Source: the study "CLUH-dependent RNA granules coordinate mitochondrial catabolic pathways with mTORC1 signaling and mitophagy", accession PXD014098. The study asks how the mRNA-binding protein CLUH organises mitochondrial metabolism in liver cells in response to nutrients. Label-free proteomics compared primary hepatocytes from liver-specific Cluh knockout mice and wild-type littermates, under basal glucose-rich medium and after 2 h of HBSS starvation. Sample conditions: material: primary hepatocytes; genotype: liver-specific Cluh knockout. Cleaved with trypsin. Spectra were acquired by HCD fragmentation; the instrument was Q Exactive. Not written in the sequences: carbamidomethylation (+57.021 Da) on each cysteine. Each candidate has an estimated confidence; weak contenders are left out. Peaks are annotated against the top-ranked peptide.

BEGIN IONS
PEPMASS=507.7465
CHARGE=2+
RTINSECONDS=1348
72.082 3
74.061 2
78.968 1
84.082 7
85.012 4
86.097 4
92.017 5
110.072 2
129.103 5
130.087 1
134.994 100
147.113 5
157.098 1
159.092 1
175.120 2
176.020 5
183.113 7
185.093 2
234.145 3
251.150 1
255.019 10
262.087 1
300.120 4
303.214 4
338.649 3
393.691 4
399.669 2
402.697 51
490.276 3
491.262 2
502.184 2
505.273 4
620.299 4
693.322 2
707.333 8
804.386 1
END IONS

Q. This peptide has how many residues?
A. Residues: 9.

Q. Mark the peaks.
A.
147.113	y1+ +K
303.214	y2+ +R
505.273	y4+ +SD
620.299	y5+ +D
707.333	y6+ +S
804.386	y7+ +P
402.697	y7++
129.103	y1-H2O+
130.087	y1-NH3+
393.691	y7-H2O++
183.113	a2+
300.120	internal PSD
72.082	imm. V
84.082	imm. K-NH3

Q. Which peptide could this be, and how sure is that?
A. [Gln->pyro-Glu]-QVPSDSDRK [99%]